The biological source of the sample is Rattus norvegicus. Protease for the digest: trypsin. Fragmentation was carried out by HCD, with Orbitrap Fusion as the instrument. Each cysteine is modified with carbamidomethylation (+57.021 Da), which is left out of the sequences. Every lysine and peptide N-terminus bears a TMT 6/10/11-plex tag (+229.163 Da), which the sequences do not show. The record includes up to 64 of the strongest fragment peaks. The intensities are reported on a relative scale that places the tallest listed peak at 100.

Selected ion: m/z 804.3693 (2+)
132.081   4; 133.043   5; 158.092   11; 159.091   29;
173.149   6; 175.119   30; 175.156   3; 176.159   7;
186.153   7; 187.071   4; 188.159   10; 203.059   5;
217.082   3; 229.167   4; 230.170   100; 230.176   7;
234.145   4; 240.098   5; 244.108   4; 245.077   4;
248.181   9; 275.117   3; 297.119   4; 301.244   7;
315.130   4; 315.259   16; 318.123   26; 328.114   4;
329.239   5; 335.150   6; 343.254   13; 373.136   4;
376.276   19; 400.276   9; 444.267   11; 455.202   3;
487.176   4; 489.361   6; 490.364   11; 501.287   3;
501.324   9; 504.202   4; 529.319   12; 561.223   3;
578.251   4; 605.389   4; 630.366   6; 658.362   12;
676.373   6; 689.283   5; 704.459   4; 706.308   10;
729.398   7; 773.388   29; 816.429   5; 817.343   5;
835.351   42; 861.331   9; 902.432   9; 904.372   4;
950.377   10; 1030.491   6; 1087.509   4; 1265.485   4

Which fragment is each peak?
m/z 175.119: y1 +R
m/z 335.150: y2 +C
m/z 578.251: y4 +GW
m/z 706.308: y5 +Q
m/z 835.351: y6 +E
m/z 950.377: y7 +D
m/z 1265.485: y10 +GEE
m/z 343.254: b1 +L
m/z 400.276: b2 +G
m/z 529.319: b3 +E
m/z 658.362: b4 +E
m/z 773.388: b5 +D
m/z 902.432: b6 +E
m/z 1030.491: b7 +Q
m/z 1087.509: b8 +G
m/z 158.092: y1-NH3
m/z 318.123: y2-NH3
m/z 504.202: y3-NH3
m/z 561.223: y4-NH3
m/z 689.283: y5-NH3
m/z 817.343: y6-H2O
m/z 315.259: a1
m/z 501.324: a3
m/z 630.366: a4
m/z 187.071: internal GE
m/z 217.082: internal ED-CO
m/z 244.108: internal GW
m/z 245.077: internal ED
m/z 297.119: internal EQG-H2O
m/z 315.130: internal EQG
m/z 373.136: internal DEQ
m/z 133.043: imm C(cam)
m/z 159.091: imm W
m/z 230.170: tag ion

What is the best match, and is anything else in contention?
LGEEDEQGWCR (99%)